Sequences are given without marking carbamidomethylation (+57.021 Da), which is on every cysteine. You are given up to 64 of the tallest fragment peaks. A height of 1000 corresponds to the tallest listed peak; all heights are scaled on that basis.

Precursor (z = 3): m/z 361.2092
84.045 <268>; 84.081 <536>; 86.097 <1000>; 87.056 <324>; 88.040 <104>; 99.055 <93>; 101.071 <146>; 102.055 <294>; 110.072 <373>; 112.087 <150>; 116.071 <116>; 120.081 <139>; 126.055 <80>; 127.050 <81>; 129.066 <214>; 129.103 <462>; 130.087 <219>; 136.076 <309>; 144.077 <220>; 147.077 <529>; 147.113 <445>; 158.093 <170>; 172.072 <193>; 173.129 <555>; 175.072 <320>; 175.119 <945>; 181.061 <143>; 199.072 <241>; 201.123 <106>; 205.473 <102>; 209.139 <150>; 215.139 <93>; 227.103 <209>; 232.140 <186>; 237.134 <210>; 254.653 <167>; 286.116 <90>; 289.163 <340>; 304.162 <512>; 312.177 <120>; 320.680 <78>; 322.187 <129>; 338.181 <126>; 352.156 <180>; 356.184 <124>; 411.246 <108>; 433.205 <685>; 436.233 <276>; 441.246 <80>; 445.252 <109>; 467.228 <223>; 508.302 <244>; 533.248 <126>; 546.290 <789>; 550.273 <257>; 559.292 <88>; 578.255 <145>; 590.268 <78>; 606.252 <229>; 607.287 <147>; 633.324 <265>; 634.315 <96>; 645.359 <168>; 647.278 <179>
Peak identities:
immonium H	110.072
immonium R-NH3	112.087
y1-NH3	158.093
a2	173.129
y1	175.119
b2	201.123
y4++	254.653
y2	312.177
b3	338.181
y3	411.246
y7++	441.246
y4	508.302
y5	645.359
Putative IDs:
- TVHVHPVHR: probable
Modifications: none
Calculated mass: 1080.5941 Da
Cleavages seen: 7 of 8
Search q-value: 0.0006
Protein match: WD repeat-containing protein 76 (WDR76, Q9H967)
Protein positions: 453-461
Species: Homo sapiens
Neutral mass: 1080.606 Da
Order not fixed by the main ion series: T1-V2

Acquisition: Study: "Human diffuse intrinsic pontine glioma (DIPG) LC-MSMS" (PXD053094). organism=Homo sapiens. The sample: material: anti-Flag immunoprecipitate from whole-cell lysate; extract: Flag affinity pull-down, SDS-PAGE gel bands. The protein sample was treated with trypsin for digestion. Peptides were fragmented with HCD and the spectra were recorded on Q Exactive HF.